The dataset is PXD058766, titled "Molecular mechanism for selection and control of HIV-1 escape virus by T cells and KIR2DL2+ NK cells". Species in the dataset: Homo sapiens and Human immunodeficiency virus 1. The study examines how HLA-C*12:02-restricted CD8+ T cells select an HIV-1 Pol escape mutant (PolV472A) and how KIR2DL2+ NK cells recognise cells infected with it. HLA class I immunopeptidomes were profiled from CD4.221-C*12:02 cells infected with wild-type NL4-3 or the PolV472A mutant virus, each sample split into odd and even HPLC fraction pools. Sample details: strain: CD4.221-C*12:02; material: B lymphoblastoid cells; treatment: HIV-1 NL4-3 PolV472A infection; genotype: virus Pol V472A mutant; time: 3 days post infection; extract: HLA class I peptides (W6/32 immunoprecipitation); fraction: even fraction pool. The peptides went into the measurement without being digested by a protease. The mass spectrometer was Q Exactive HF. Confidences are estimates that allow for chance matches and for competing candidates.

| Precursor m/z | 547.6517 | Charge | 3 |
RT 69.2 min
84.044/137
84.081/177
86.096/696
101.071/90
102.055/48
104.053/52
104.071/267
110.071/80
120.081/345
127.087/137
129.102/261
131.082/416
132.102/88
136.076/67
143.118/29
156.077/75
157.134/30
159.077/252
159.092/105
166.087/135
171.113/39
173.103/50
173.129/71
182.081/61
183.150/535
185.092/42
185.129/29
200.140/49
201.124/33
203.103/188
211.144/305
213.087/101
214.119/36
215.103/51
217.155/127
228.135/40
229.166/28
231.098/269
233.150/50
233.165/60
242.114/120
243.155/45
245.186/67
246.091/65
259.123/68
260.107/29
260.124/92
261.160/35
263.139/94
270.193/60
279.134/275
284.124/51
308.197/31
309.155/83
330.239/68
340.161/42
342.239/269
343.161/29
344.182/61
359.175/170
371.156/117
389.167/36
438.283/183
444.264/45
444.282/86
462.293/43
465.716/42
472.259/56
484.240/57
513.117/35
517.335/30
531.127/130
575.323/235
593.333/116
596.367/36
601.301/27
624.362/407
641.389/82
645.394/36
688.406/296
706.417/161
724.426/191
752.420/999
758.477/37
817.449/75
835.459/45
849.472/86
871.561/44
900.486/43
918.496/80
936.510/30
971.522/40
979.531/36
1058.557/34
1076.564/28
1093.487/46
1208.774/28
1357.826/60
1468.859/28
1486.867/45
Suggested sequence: GPEMQVKLLQSLGLK
Certainty: 90%
Theoretical neutral mass: 1639.9331 Da | Mass error: +0.1 ppm | Intensity explained: 17% | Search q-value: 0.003 | Species: Homo sapiens | Neutral mass: 1639.933 Da | Stretches of unproven order: G1-P2, M4-K7, S11-K15
Marked peaks: 84.044 (imm E-18), 84.081 (imm K-17), 86.096 (imm L/I), 101.071 (imm Q), 102.055 (imm E), 104.053 (imm M), 127.087 (a2), 129.102 (y1-18), 284.124 (b3), 517.335 (y5), 645.394 (y6), 758.477 (y7), 871.561 (y8), 979.531 (b9-17), 1208.774 (y11-18), 1357.826 (y12), 1468.859 (y13-18), 1486.867 (y13)
Probable co-eluting peptide: RLPAWQPIL, charge 2, m/z 547.33; its peaks: 132.102 (y1), 245.186 (y2), 270.193 (b2), 342.239 (y3), 438.283 (b4), 624.362 (b5), 752.420 (b6), 849.472 (b7)